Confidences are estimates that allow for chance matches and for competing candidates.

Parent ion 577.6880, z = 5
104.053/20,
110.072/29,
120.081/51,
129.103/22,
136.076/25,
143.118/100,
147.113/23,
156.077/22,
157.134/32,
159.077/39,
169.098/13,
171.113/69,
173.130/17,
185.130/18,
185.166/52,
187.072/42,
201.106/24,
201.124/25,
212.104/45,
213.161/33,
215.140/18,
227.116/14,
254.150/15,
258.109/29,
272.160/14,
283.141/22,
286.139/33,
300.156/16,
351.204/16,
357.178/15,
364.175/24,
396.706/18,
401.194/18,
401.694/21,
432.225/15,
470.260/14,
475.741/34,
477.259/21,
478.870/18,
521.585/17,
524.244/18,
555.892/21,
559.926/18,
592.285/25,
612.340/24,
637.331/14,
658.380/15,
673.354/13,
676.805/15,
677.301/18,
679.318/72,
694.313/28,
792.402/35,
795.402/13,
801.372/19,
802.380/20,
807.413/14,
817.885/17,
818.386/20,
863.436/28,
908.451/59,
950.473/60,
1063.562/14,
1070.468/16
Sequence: VADALTNAVAHVDDM[Oxidation]PNALSALSDLHAH
Confidence: 99%
Lower-ranked matches: none close
PTMs: oxidation on M15
Chemical formula: C122H194N36O43S
Theoretical neutral mass: 2883.3821 Da
Precursor error: +7.4 ppm
Intensity explained: 60%
Bonds covered: 15 of 27
Marked peaks:
156.077: y1
227.116: y2
364.175: y3
477.259: y4
592.285: y5
679.318: y6
792.402: y7
396.706: y7²⁺
863.436: y8
432.225: y8²⁺
950.473: y9
475.741: y9²⁺
673.354: y13²⁺
171.113: b2
286.139: b3
357.178: b4
470.260: b5
1063.562: b11
143.118: a2
157.134: internal AL-CO
159.077: internal SA
173.130: internal LS-CO
185.130: internal AL
187.072: internal AD
201.124: internal LS
212.104: internal PN
215.140: internal LT
254.150: internal ALS-H2O
258.109: internal ADA
272.160: internal ALS
283.141: internal PNA
300.156: internal DAL
104.053: immonium M
110.072: immonium H

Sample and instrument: organism=Homo sapiens. Sample conditions: material: colorectal tissue, microdissected cells (FFPE); clinical group: cancer. Fragmentation | HCD.